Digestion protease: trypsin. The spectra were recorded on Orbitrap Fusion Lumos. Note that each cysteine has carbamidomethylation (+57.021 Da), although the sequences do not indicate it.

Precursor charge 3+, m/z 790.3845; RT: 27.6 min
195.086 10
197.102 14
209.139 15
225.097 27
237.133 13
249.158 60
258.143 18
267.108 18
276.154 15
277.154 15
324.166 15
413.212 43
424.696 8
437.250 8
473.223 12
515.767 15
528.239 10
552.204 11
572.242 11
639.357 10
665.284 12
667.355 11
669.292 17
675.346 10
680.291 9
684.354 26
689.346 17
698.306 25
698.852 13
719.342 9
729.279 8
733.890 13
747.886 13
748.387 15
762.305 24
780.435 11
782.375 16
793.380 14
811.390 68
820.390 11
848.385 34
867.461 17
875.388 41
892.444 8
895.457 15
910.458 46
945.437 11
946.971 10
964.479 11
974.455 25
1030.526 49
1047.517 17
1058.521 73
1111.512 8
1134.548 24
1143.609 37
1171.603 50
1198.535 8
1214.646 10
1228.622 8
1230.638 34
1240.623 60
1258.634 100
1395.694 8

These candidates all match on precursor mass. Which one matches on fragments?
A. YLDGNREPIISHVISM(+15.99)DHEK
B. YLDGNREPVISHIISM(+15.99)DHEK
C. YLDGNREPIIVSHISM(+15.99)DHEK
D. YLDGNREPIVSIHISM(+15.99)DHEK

Answer A: YLDGNREPIISHVISM(+15.99)DHEK.

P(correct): 99%
Assigned peaks:
ion	m/z
int SH-CO	197.102
int HV-CO	209.139
int SH	225.097
int HV	237.133
a2	249.158
y2-H2O	258.143
int HE	267.108
y2	276.154
b2	277.154
int SHV	324.166
y3	413.212
b7 2+	424.696
int ISHV	437.250
b8 2+	473.223
y4	528.239
b12-H2O 2+	689.346
y6-CH4SO	698.306
b6	719.342
b13 2+	747.886
b13 2+ iso1	748.387
y6	762.305
y7-CH4SO	811.390
a7	820.390
b7	848.385
y7	875.388
y8-CH4SO	910.458
b8	945.437
y8	974.455
a9	1030.526
y9-CH4SO	1047.517
b9	1058.521
y9	1111.512
y10-CH4SO	1134.548
a10	1143.609
b10	1171.603
y10	1198.535
a11	1230.638
b11-H2O	1240.623
b11	1258.634
b12	1395.694